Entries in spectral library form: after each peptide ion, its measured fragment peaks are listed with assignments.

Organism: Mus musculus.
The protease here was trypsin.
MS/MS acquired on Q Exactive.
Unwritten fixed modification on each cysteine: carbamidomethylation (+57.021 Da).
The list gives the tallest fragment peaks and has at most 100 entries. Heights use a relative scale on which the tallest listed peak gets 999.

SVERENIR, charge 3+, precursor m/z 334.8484
70.066	60	?
72.081	185	immonium V
74.061	28	?
84.045	39	immonium E-18
84.081	42	?
86.097	168	immonium L/I
87.056	54	immonium N
95.086	35	?
97.065	182	?
99.045	45	?
100.039	25	?
101.060	64	?
102.055	47	immonium E
104.071	28	?
109.102	26	?
114.092	122	?
115.076	97	?
116.071	41	?
120.081	99	?
122.081	303	?
123.081	108	?
125.060	35	?
129.102	53	?
130.086	30	?
132.066	58	?
137.060	47	?
137.096	34	?
139.050	135	?
139.075	39	?
141.101	43	?
149.024	101	?
151.096	34	?
157.086	31	?
158.092	38	y1-17
158.996	29	?
159.113	919	a2
164.030	28	?
169.085	50	?
174.149	41	?
175.119	162	y1
179.069	36	?
180.087	34	?
181.122	83	?
185.164	30	?
187.108	75	b2
203.065	27	?
215.022	35	?
233.033	51	?
255.122	41	?
261.027	50	?
283.117	70	?
289.060	56	?
301.126	34	?
317.054	51	?
344.198	107	y5^2
399.713	225	y6-18^2
402.242	38	y3
408.719	999	y6^2
413.706	33	?
440.244	33	?
458.254	279	y7^2
521.288	33	?
528.594	33	?
531.287	61	y4
776.592	31	?
826.697	33	?
Probability correct: 99%

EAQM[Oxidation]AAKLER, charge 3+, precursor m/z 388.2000
84.045	380	immonium E-18
84.081	142	immonium K-17
86.097	411	immonium L/I
95.086	50	?
97.065	128	?
99.045	55	?
99.056	205	?
101.060	84	?
101.071	270	immonium Q
102.055	142	a1
110.060	56	?
111.044	166	?
111.081	51	?
115.076	65	?
115.087	60	?
123.081	155	?
127.087	77	?
129.055	533	?
129.102	508	?
130.086	79	?
132.102	60	?
137.096	54	?
139.076	77	?
139.087	74	?
141.091	59	?
143.081	93	?
147.065	315	?
147.113	166	?
153.092	67	?
155.069	69	?
155.082	999	?
155.107	61	?
167.056	73	?
173.092	175	a2
175.120	340	y1
183.077	443	b2-18
183.113	104	?
191.084	84	?
195.076	90	?
197.117	50	?
200.103	141	?
200.141	52	?
219.079	66	?
222.991	91	?
223.064	240	?
241.001	117	?
241.180	72	?
242.149	50	?
259.075	71	?
264.661	66	y4-17^2
272.170	71	?
273.173	148	y4^2
276.100	57	?
281.053	58	?
285.009	80	?
294.500	105	?
299.061	140	?
304.162	209	y2
308.692	122	y5^2
311.135	273	b3-18
315.504	146	?
329.169	104	?
330.112	88	?
332.672	51	?
333.505	81	?
334.119	50	?
336.128	199	?
336.622	153	?
343.123	50	?
344.211	399	y6^2
345.251	93	?
349.202	51	?
355.070	368	?
355.189	547	?
357.137	74	?
357.200	73	?
357.631	94	?
360.864	439	?
366.143	395	?
370.183	96	?
371.008	55	?
371.183	109	?
376.522	99	?
377.216	50	?
379.146	94	?
385.728	237	y7-64^2
417.247	367	y3
417.729	488	y7^2
441.245	643	?
458.168	75	b4-18
472.752	219	y8-18^2
473.245	816	y8-17^2
481.755	83	y8^2
482.252	94	y8^2+i
499.756	70	?
517.273	66	y9^2
545.344	186	y4
559.323	63	?
616.377	106	y5
687.416	144	y6
Probability correct: 99%